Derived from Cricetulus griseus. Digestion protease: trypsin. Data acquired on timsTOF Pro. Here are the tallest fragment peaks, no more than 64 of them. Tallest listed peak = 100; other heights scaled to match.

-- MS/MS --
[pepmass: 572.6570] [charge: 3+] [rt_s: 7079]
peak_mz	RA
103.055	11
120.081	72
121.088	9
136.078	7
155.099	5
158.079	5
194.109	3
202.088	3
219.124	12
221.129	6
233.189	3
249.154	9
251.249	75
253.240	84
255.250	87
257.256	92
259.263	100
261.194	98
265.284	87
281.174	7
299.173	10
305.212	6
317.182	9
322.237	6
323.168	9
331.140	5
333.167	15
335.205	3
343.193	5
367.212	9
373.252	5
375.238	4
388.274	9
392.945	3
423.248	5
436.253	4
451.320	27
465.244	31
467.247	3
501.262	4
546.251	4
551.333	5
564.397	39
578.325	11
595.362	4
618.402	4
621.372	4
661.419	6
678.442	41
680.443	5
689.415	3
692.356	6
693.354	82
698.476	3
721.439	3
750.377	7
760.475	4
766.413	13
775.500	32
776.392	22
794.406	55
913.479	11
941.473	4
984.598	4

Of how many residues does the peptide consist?
The peptide has 9 residues.

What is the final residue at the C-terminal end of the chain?
Lysine, written K.

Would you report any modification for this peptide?
Yes. Mods: a TMTpro tag on the N-terminus, carbamidomethylation on C1 and a TMTpro tag on K9.

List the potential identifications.
[TMTpro]-C[Carbamidomethyl]LDTFPNLK[TMTpro] (firm)

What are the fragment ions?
{"y1 +K[TMTpro]": 451.32, "y2 +L": 564.40, "y3 +N": 678.44, "y4 +P": 775.50, "b1 +[TMTpro]-C[Carbamidomethyl]": 465.24, "b2 +L": 578.33, "b3 +D": 693.35, "b4 +T": 794.41, "b5 +F": 941.47, "y3-NH3": 661.42, "b4-H2O": 776.39, "a5": 913.48, "immonium F": 120.08, "tag ion": 305.21}

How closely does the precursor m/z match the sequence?
With a calculated m/z of 572.6597, the error comes to -4.7 ppm.

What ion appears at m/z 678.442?
The peak at m/z 678.442 is assigned to y3, which represents the last 3 residues (NLK), charge 1+.

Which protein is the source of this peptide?
Glutathione S-transferase Mu 4 (H671_1g2857, A0A061IJC4), residues 174 to 182; the same sequence is also encoded elsewhere (other genes: 1).

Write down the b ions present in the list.
b1, b2, b3, b4 and b5.